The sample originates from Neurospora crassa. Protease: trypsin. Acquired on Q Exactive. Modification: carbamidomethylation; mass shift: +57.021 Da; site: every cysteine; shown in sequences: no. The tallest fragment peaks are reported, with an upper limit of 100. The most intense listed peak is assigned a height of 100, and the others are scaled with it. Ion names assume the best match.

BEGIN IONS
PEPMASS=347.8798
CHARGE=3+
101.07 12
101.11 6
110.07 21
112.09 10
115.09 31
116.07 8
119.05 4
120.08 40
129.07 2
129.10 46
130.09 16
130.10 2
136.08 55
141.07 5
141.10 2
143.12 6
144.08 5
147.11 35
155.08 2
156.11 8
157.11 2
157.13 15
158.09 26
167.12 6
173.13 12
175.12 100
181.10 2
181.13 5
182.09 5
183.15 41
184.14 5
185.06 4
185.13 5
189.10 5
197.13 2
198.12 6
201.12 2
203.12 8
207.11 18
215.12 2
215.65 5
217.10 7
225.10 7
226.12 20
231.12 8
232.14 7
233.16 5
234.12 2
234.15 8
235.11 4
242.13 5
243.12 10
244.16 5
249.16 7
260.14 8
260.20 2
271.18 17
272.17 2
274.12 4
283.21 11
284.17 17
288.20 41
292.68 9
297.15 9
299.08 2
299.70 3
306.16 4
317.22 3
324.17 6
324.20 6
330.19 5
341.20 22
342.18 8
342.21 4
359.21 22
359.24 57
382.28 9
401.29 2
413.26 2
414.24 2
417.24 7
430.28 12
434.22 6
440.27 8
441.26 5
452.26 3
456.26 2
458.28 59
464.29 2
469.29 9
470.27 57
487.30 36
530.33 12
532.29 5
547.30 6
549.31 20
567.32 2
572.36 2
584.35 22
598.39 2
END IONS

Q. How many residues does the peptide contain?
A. 9 amino acid residues.

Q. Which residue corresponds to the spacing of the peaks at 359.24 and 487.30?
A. Gap: 128.06 | Match: glutamine (Q) | Residue mass: 128.06

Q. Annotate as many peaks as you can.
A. 175.12 is y1, 288.20 is y2, 359.24 is y3, 487.30 is y4, 584.35 is y5, 292.68 is y5^2+, 342.21 is y6^2+, 260.14 is b2, 458.28 is b4, 157.11 is y1-18, 158.09 is y1-17, 271.18 is y2-17, 469.29 is y4-18, 470.27 is y4-17, 567.32 is y5-17, 284.17 is y5-17^2+, 242.13 is b2-18, 243.12 is b2-17, 341.20 is b3-18, 342.18 is b3-17, 440.27 is b4-18, 441.26 is b4-17, 101.11 is a1, 430.28 is a4, 157.13 is internal AL-28, 185.13 is internal AL, 197.13 is internal VP, 198.12 is internal PQ-28, 203.12 is internal MV-28, 226.12 is internal PQ, 231.12 is internal MV, 297.15 is internal PQA, 330.19 is internal MVV, 101.07 is imm. Q, 112.09 is imm. R-17

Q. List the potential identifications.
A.
1. KMVVPQALR	high

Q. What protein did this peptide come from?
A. Large ribosomal subunit protein uL13 (crp-46, Q9P720), residues 119 to 127 (not unique: other genes encoding it, 1).

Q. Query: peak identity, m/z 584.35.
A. The peak at m/z 584.35 is the ion y5, which here means the last 5 residues (PQALR), charge 1+.

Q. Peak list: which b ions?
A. b2 and b4.